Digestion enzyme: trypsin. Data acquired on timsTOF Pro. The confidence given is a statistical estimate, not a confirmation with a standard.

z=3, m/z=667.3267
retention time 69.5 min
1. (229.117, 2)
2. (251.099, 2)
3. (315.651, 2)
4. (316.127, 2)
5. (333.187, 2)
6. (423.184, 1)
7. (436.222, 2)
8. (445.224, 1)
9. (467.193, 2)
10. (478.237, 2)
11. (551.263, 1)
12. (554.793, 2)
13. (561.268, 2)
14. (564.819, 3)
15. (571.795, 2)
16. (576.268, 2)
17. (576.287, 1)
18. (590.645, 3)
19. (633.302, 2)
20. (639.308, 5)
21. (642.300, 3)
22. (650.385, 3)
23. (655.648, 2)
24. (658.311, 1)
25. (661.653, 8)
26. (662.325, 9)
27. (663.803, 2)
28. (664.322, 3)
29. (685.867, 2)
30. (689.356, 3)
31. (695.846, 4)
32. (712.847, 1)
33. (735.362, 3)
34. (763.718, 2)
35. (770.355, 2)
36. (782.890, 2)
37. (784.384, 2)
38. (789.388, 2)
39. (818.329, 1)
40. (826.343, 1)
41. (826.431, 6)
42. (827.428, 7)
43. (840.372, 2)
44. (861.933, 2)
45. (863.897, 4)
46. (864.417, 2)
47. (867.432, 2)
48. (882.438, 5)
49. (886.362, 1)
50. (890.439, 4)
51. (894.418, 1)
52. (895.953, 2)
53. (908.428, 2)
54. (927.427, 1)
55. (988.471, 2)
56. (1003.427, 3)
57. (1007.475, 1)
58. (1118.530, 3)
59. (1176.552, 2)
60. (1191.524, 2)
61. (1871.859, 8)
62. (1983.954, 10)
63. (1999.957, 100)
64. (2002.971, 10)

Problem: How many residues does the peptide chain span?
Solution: Residue count: 16.

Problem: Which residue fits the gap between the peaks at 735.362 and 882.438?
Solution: The gap amounts to 147.076; the matching residue is phenylalanine (F) at residue mass 147.068.

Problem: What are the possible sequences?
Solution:
- KGSYIDAFYEHINWEK, probability 0.99

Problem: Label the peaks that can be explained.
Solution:
ion	m/z
y4+	576.29
y5+	689.36
y6+	826.43
y7++	478.24
y8+	1118.53
y9++	633.30
y12++	782.89
y13++	864.42
y15+	1871.86
b4+	436.22
b6+	664.32
b7+	735.36
b8+	882.44
b12++	712.85
b15++	927.43
y8-NH3++	551.26
prec-NH3+++	661.65
prec+	1999.96
y6+ 13C	827.43

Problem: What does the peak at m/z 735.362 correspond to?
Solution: That's b7+ at m/z 735.362, in other words the first 7 residues (KGSYIDA), charge 1+.

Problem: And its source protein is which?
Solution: Superoxide dismutase (SAMN05444388_105342, A0A1M5PEC3), residues 230 to 245 (other genes whose proteins hold it: 1).